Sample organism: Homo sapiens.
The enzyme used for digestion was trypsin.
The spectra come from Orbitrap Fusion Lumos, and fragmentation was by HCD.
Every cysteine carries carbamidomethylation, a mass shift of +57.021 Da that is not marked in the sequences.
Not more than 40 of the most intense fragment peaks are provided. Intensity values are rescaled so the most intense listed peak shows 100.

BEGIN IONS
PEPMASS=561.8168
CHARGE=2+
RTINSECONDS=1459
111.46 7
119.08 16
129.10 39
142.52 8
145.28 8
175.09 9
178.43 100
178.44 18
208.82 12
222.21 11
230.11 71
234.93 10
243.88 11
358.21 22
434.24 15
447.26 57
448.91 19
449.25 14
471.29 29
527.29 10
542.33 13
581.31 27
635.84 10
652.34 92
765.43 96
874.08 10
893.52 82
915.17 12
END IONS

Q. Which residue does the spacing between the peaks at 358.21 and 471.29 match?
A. A gap of 113.08 fits leucine or isoleucine (L/I), residue mass 113.08.

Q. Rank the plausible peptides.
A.
1. TQKIAFSATR: 0.99

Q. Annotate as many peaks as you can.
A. 230.11 is b2+, 358.21 is b3+, 434.24 is y4+, 447.26 is y8++, 471.29 is b4+, 542.33 is b5+, 581.31 is y5+, 652.34 is y6+, 765.43 is y7+, 893.52 is y8+

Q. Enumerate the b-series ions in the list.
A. b2, b3, b4 and b5.

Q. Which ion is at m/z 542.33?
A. The ion b5+ accounts for m/z 542.33: the first 5 residues (TQKIA), charge 1+.

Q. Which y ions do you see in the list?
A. y4, y5, y6, y7 and y8.